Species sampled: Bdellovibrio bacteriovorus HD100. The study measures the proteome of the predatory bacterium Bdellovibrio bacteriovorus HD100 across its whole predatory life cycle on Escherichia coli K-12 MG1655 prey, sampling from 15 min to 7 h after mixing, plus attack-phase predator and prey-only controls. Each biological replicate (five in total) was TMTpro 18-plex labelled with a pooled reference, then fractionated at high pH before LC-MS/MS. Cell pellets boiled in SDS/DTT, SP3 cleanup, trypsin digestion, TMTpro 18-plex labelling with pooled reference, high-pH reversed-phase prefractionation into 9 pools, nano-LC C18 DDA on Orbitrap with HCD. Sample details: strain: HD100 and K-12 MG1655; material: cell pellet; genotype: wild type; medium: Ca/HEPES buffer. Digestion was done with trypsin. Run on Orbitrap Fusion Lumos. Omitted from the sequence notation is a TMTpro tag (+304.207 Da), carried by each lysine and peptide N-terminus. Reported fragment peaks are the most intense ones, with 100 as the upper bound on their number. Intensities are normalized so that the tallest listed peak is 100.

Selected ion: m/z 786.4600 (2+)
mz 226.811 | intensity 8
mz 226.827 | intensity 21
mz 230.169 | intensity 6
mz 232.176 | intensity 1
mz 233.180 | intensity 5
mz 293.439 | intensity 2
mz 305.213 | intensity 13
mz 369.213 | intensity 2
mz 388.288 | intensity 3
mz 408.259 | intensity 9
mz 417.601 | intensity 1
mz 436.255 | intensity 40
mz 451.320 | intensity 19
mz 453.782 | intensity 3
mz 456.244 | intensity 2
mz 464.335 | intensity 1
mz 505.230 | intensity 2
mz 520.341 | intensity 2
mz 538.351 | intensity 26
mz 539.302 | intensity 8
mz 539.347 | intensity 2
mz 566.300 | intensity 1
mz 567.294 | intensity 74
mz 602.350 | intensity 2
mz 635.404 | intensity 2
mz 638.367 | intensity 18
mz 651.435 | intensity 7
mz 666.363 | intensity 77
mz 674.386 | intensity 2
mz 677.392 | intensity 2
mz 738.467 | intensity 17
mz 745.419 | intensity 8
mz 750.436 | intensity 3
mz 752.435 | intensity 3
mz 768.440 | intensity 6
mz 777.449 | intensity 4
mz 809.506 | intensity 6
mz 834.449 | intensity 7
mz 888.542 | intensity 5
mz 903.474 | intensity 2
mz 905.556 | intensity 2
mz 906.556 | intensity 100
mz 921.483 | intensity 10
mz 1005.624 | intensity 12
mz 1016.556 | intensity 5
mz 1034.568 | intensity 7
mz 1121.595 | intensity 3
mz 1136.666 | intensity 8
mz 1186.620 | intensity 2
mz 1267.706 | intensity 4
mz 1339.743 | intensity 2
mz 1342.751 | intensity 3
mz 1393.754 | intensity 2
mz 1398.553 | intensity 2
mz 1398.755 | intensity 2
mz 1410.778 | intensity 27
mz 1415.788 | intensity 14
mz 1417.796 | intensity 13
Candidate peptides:
- MMVPASISK (very strong, 99%)
Elemental formula: C57[13C]14H124N12[15N]4O18S2
Precursor error: -1.1 ppm
Intensity explained: 76%
Bond coverage: 8 of 8
Taxon: Bdellovibrio bacteriovorus
Neutral mass: 1570.905 Da
Explained peaks:
906.56 → y6
666.36 → b3
567.29 → b2
436.26 → b1
538.35 → y2
451.32 → y1
638.37 → a3
738.47 → y4
305.21 → cleaved tag
1005.62 → y7
921.48 → b6
408.26 → a1
1136.67 → y8
539.30 → a2
651.44 → y3
834.45 → b5
1034.57 → b7
809.51 → y5
888.54 → y6-H2O
1016.56 → b7-H2O
777.45 → parent-H2O++
453.78 → y6++
1121.60 → b8
903.47 → b6-H2O
520.34 → y2-H2O
456.24 → internal PASIS
369.21 → internal PASI